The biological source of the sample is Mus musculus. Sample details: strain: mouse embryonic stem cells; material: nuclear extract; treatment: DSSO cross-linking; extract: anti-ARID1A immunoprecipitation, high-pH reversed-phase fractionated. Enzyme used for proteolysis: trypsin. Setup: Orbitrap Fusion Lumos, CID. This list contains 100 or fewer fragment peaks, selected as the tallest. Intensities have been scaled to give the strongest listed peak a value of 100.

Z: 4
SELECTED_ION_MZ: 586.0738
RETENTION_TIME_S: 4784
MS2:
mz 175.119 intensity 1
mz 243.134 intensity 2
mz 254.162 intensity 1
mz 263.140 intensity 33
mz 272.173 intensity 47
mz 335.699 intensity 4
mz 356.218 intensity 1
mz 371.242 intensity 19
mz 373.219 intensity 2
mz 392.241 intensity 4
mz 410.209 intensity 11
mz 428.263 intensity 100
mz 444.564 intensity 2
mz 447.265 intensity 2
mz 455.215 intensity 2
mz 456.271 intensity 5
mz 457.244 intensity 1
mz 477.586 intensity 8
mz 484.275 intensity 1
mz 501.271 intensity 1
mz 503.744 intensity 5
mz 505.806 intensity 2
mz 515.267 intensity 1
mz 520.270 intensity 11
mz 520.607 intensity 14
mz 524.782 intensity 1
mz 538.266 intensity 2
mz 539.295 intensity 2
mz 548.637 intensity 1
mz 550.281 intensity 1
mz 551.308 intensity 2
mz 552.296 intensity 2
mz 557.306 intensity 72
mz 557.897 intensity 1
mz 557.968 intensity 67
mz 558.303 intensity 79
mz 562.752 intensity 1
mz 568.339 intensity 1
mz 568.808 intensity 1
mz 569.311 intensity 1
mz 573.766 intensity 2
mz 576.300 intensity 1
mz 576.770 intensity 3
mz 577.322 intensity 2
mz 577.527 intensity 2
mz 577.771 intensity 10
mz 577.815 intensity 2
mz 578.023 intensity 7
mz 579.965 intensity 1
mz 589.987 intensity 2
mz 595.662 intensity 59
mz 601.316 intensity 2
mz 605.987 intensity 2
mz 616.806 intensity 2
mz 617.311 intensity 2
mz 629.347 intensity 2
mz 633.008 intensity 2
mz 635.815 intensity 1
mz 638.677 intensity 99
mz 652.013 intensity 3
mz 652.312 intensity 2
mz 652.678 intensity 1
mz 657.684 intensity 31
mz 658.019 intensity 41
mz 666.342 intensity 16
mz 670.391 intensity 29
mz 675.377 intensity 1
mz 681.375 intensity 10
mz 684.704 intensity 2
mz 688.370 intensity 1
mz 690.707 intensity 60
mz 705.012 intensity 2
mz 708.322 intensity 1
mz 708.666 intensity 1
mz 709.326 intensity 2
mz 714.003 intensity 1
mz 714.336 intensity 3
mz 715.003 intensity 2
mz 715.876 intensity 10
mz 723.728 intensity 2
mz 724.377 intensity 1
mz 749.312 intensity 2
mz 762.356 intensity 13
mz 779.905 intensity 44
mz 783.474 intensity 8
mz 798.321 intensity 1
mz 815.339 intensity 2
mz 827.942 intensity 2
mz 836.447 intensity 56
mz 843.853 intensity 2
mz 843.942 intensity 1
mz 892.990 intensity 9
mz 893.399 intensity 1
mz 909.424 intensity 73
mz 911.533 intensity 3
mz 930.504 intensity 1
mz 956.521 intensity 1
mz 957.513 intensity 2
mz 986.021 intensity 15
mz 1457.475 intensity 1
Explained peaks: y1 (175.12); y2 (272.17); y3 (371.24); y4 (428.26); y5 (557.31); y6 (670.39); y6 2+ (335.70); y7 (783.47); y7 2+ (392.24); y8 (911.53); y8 2+ (456.27); y9 2+ (505.81); b11 2+ (616.81); b12 2+ (666.34); b12 3+ (444.56); b13 2+ (715.88); b13 3+ (477.59); b14 2+ (779.91); b14 3+ (520.27); b15 2+ (836.45); b15 3+ (557.97); b16 2+ (892.99); b16 3+ (595.66); b17 2+ (957.51); b17 3+ (638.68); b18 2+ (986.02); b18 3+ (657.68); b19 3+ (690.71); y2-H2O (254.16); y5-H2O (539.30); y8-H2O 2+ (447.27); y12-H2O 2+ (675.38); b6-NH3 (629.35); b15-NH3 2+ (827.94); internal LE (243.13); internal LLE (356.22); internal QLLE (484.28); b14 3+ iso1 (520.61); b15 3+ iso1 (558.30); b11 2+ iso1 (617.31); b18 3+ iso1 (658.02)
Sequence: LHGQPLRDGEEVVQLLEGVPR
Confidence: 0.99
Competing matches: nothing close
PTMs: none | Calculated mass: 2340.2550 Da | Mass error: +4.7 ppm | Matched intensity: 79% | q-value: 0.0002 | Protein match: Zinc finger and SCAN domain-containing protein 10 (Zscan10, Q3URR7) | Position in protein: 103-123 | Neutral mass: 2340.266 Da | Residues whose order the peaks leave open: L1-E11